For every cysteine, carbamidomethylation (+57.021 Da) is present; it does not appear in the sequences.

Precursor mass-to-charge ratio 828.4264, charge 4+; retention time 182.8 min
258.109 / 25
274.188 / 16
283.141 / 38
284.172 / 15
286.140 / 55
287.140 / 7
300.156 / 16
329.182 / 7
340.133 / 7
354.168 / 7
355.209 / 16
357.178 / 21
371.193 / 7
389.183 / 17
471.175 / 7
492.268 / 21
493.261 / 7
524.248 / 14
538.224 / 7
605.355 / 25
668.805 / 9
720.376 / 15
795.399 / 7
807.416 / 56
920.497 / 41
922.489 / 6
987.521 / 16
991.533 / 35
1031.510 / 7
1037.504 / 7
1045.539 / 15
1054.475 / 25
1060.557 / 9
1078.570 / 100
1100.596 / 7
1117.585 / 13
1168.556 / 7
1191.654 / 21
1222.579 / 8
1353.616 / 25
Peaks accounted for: 284.172 (y(2)); 355.209 (y(3)); 492.268 (y(4)); 605.355 (y(5)); 720.376 (y(6)); 807.416 (y(7)); 920.497 (y(8)); 991.533 (y(9)); 1078.570 (y(10)); 1191.654 (y(11)); 1060.557 (y(10)-H2O); 258.109 (internal-ADA); 283.141 (internal-PNA); 286.140 (internal-VAD); 300.156 (internal-DAL); 357.178 (internal-VADA); 371.193 (internal-ADAL)
Sequence: GKKVADALTN(+0.98)AVAHVDDMPNALSALSDLHAHK (confidence 55%); alternatively GKKVADALTNAVAHVDDMPN(+0.98)ALSALSDLHAHK (confidence 30%); alternatively other (confidence 15%)
The fragments leave the site open.
Source protein: Hemoglobin subunit alpha (HBA1, P69905) | Residues: 60-91 | Measured neutral mass: 3309.676 Da

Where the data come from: This one is from Homo sapiens. Precursor fragmentation: HCD.